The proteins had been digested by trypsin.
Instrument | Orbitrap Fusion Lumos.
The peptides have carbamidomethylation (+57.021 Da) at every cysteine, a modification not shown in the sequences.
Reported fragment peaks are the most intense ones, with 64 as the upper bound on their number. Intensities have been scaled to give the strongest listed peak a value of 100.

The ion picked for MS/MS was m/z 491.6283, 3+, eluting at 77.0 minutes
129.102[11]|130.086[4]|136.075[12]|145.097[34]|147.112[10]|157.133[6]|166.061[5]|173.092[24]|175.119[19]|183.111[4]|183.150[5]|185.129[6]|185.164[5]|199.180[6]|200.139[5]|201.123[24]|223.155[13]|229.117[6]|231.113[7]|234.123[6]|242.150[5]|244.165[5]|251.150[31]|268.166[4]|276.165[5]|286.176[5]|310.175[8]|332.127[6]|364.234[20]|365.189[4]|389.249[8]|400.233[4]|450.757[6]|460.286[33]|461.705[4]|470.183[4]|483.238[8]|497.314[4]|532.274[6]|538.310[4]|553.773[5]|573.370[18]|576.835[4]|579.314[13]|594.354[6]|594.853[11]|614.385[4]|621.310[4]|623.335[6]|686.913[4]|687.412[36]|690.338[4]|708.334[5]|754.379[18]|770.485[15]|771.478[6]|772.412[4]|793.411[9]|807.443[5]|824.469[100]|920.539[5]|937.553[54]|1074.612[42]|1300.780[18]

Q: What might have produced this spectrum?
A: TALLHLHNLALTR (prob. 0.99)

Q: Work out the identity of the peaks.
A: 145.097: a2 | 157.133: AL-CO internal | 173.092: b2 | 175.119: y1 | 185.129: AL internal | 223.155: LH-CO internal | 251.150: LH internal | 268.166: b3-H2O | 276.165: y2 | 286.176: b3 | 364.234: LLH internal | 365.189: LHN internal | 389.249: y3 | 450.757: b8^2 | 460.286: y4 | 573.370: y5 | 594.354: y10^2 | 687.412: y6 | 807.443: y7-NH3 | 824.469: y7 | 937.553: y8 | 1074.612: y9 | 1300.780: y11

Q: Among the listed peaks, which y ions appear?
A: y1, y2, y3, y4, y5, y6, y7, y8, y9, y10 and y11.

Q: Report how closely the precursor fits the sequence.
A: +0.5 ppm, based on a calculated m/z of 491.6281.

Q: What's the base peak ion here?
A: m/z: 824.469 | Ion: y7 | Description: the last 7 residues (HNLALTR), charge 1+

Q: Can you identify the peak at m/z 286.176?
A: The peak at m/z 286.176 is the ion b3, which here means the first 3 residues (TAL), charge 1+.